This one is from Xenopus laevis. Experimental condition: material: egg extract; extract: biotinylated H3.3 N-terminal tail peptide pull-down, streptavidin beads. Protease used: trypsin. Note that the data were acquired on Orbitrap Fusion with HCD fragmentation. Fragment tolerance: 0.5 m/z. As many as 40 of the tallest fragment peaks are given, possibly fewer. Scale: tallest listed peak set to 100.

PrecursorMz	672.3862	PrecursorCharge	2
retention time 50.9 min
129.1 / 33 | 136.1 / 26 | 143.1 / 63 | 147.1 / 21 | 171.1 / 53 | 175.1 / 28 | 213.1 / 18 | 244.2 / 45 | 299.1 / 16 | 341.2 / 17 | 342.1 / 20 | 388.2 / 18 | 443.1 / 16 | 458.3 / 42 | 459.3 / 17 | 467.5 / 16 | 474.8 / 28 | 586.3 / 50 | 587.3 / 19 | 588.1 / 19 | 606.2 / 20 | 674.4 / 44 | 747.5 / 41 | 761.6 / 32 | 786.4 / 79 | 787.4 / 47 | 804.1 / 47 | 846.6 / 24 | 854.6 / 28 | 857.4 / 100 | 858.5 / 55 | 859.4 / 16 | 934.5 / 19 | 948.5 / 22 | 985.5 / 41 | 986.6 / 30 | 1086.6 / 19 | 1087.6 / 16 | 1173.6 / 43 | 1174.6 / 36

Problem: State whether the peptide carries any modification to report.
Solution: Nope.

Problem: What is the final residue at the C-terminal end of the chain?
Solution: R, that is, arginine.

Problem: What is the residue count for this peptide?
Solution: 14 residues.

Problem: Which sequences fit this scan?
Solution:
- AVSTQALSGAGLLR, probability 0.99

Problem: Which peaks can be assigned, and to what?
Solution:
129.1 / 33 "none" | 136.1 / 26 "none" | 143.1 / 63 "a2" | 147.1 / 21 "none" | 171.1 / 53 "b2" | 175.1 / 28 "y1" | 213.1 / 18 "none" | 244.2 / 45 "none" | 299.1 / 16 "none" | 341.2 / 17 "b4-H2O" | 342.1 / 20 "b4-NH3" | 388.2 / 18 "none" | 443.1 / 16 "none" | 458.3 / 42 "y4" | 459.3 / 17 "y4 isotope" | 467.5 / 16 "none" | 474.8 / 28 "none" | 586.3 / 50 "y6" | 587.3 / 19 "y6 isotope" | 588.1 / 19 "none" | 606.2 / 20 "none" | 674.4 / 44 "none" | 747.5 / 41 "none" | 761.6 / 32 "none" | 786.4 / 79 "y8" | 787.4 / 47 "y8 isotope" | 804.1 / 47 "none" | 846.6 / 24 "none" | 854.6 / 28 "none" | 857.4 / 100 "y9" | 858.5 / 55 "y9 isotope" | 859.4 / 16 "none" | 934.5 / 19 "none" | 948.5 / 22 "none" | 985.5 / 41 "y10" | 986.6 / 30 "y10 isotope" | 1086.6 / 19 "y11" | 1087.6 / 16 "y11 isotope" | 1173.6 / 43 "y12" | 1174.6 / 36 "y12 isotope"

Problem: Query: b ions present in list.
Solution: b2.

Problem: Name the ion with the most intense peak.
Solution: The m/z 857.4 peak is y9, meaning the last 9 residues (ALSGAGLLR), charge 1+.